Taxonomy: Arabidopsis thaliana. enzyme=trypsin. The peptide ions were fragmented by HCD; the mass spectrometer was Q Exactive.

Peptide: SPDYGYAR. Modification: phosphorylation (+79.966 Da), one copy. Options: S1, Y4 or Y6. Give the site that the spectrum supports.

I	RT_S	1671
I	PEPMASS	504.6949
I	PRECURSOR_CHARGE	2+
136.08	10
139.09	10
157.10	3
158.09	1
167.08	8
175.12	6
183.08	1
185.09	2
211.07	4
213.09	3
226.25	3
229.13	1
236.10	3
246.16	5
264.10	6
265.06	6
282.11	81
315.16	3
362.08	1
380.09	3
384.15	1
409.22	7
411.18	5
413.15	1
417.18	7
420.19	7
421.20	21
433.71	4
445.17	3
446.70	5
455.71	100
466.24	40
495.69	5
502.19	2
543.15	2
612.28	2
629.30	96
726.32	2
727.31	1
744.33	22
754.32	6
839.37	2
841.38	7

The site is S1: S[Phospho]PDYGYAR. The observation of y7²⁺ at 421.20, y5 at 629.30 and y6 at 744.33 is consistent with S1 and inconsistent with Y4. The modification must be on S1, not on Y6, to fit y4 at 466.24, y5 at 629.30 and y6 at 744.33.

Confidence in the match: firm
Interpreted peaks: immonium Y = 136.08; y1-NH3 = 158.09; b2-H3PO4 = 167.08; y1 = 175.12; PD-CO internal = 185.09; PD internal = 213.09; y2-NH3 = 229.13; y2 = 246.16; b2 = 265.06; b3-H3PO4 = 282.11; y5²⁺ = 315.16; b3-H2O = 362.08; b3 = 380.09; YGY internal = 384.15; y3 = 409.22; y7²⁺ = 421.20; b4-H3PO4 = 445.17; parent-H3PO4²⁺ = 455.71; y4 = 466.24; parent-H2O²⁺ = 495.69; b5-H3PO4 = 502.19; b4 = 543.15; y5-NH3 = 612.28; y5 = 629.30; y6-H2O = 726.32; y6 = 744.33; y7 = 841.38